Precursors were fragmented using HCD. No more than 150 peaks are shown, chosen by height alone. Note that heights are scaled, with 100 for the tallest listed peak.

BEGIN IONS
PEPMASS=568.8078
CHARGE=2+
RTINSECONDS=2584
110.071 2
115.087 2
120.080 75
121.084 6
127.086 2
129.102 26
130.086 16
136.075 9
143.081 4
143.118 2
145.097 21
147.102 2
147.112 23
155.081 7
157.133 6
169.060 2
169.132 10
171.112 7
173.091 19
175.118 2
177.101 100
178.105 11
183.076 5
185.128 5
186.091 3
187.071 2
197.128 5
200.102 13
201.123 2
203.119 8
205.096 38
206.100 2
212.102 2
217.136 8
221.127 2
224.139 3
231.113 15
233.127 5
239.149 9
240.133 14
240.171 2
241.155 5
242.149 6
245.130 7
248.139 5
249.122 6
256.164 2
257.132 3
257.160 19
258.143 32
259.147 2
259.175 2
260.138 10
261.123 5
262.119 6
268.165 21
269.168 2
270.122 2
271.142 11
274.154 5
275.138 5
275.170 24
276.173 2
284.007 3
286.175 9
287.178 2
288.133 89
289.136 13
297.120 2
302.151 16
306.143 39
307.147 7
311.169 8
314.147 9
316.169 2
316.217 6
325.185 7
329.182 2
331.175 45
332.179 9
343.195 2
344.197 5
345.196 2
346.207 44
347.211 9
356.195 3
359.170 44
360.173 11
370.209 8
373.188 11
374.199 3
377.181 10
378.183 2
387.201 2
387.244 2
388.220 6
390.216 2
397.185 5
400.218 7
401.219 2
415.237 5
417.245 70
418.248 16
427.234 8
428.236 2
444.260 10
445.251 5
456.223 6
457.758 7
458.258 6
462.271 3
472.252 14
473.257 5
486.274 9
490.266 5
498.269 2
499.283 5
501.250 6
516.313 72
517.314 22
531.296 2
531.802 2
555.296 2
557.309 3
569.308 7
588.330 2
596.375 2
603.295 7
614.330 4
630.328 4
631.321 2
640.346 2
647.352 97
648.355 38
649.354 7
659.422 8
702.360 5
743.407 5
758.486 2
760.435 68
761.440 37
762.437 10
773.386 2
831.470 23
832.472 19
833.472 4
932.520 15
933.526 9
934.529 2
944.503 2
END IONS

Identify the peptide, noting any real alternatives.
#1 GFTALMVAAQK (prob. 0.99)

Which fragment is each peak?
147.112 [y1]; 275.170 [y2]; 346.207 [y3]; 417.245 [y4]; 516.313 [y5]; 647.352 [y6]; 760.435 [y7]; 831.470 [y8]; 932.520 [y9]; 205.096 [b2]; 306.143 [b3]; 377.181 [b4]; 490.266 [b5]; 129.102 [y1-18]; 130.086 [y1-17]; 257.160 [y2-18]; 258.143 [y2-17]; 329.182 [y3-17]; 400.218 [y4-17]; 499.283 [y5-17]; 630.328 [y6-17]; 743.407 [y7-17]; 457.758 [y9-18^2+]; 531.296 [y10-18^2+]; 288.133 [b3-18]; 359.170 [b4-18]; 472.252 [b5-18]; 603.295 [b6-18]; 702.360 [b7-18]; 177.101 [a2]; 462.271 [a5]; 115.087 [AA-28 internal]; 143.081 [AA internal]; 143.118 [VA-28 internal]; 145.097 [TA-28 internal]; 155.081 [TA-18 internal]; 157.133 [AL-28 internal]; 171.112 [VA internal]; 173.091 [TA internal]; 185.128 [AL internal]; 200.102 [AQ internal]; 203.119 [MV-28 internal]; 217.136 [LM-28 internal]; 221.127 [FT-28 internal]; 231.113 [MV internal]; 242.149 [VAA internal]; 245.130 [LM internal]; 249.122 [FT internal]; 268.165 [TAL-18 internal]; 286.175 [TAL internal]; 302.151 [MVA internal]; 316.169 [ALM internal]; 344.197 [LMV internal]; 370.209 [VAAQ internal]; 373.188 [MVAA internal]; 415.237 [ALMV internal]; 120.080 [Imm-F]; 121.084 [Imm-F isotope]; 178.105 [a2 isotope]; 206.100 [b2 isotope]; 259.147 [y2-17 isotope]; 269.168 [TAL-18 internal isotope]; 276.173 [y2 isotope]; 287.178 [TAL internal isotope]; 289.136 [b3-18 isotope]; 307.147 [b3 isotope]; 347.211 [y3 isotope]; 360.173 [b4-18 isotope]; 378.183 [b4 isotope]; 401.219 [y4-17 isotope]; 418.248 [y4 isotope]; 458.258 [y9-18^2+ isotope]; 473.257 [b5-18 isotope]; 517.314 [y5 isotope]; 531.802 [y10-18^2+ isotope]; 648.355 [y6 isotope]; 649.354 [y6 2nd isotope]; 761.440 [y7 isotope]; 762.437 [y7 2nd isotope]; 832.472 [y8 isotope]; 833.472 [y8 2nd isotope]; 933.526 [y9 isotope]; 934.529 [y9 2nd isotope]

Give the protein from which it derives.
Fibronectin type 3 and ankyrin repeat domains protein 1 (FANK1, Q8TC84), residues 144 to 154.

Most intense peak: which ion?
mz=177.101; ion=a2; description=the first 2 residues (GF), charge 1+, minus CO

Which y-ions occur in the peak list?
y1, y2, y3, y4, y5, y6, y7, y8 and y9.

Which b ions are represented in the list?
b2, b3, b4 and b5.